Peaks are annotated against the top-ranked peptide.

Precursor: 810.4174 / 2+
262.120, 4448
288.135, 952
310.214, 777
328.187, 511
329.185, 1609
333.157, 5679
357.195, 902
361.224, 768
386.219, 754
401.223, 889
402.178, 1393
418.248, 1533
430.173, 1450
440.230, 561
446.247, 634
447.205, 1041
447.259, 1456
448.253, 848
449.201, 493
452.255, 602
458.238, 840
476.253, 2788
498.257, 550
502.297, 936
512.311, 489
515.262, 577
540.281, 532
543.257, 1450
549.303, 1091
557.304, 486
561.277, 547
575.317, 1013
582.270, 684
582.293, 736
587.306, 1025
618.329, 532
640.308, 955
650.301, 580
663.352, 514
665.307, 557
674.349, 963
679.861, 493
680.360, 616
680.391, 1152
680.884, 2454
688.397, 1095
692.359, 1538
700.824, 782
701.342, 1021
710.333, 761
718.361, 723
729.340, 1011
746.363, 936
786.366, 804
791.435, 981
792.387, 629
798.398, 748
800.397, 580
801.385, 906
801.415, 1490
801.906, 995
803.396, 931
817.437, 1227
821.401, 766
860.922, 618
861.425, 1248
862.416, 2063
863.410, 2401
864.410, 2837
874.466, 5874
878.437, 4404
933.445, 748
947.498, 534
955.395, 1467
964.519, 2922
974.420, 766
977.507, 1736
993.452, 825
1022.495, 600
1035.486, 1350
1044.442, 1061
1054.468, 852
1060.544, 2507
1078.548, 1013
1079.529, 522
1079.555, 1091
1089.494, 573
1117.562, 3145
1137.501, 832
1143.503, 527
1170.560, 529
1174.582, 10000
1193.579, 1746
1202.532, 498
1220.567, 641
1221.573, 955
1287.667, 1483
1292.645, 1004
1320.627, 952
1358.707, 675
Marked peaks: y4 at 447.259; y5 +Q at 575.317; y6 +L at 688.397; y7 +E at 817.437; y8 +G at 874.466; y9 +W at 1060.544; y10 +G at 1117.562; y11 +G at 1174.582; y12 +L at 1287.667; y13 +A at 1358.707; y13++ at 679.861; b2 +FN at 262.120; b3 +A at 333.157; b4 +L at 446.247; b7 +GGW at 746.363; b8 +G at 803.396; y5-H2O at 557.304; b6-NH3 at 543.257; b7-NH3 at 729.340; b8-NH3 at 786.366; a4 at 418.248; precursor-H2O++ at 801.415; precursor-NH3++ at 801.906; int GWGE at 430.173; y13++ iso1 at 680.360
Possible peptides:
1. FNALGGWGELQNSVK | 99%
Modifications: none
Formula: C73H110N20O22
Monoisotopic mass: 1618.8104 Da
Precursor mass error: +6.1 ppm
Share of listed intensity explained: 40%
Backbone bonds with an ion: 10 of 14
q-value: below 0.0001
Species: Homo sapiens
Measured neutral mass: 1618.820 Da
Cleavage: one end was not made by the enzyme
Residues whose order the peaks leave open: F1-N2, N12-K15

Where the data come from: Sampled organism(s): Homo sapiens. Proteins were cut into peptides with trypsin. Tandem mass spectra were obtained on timsTOF Pro.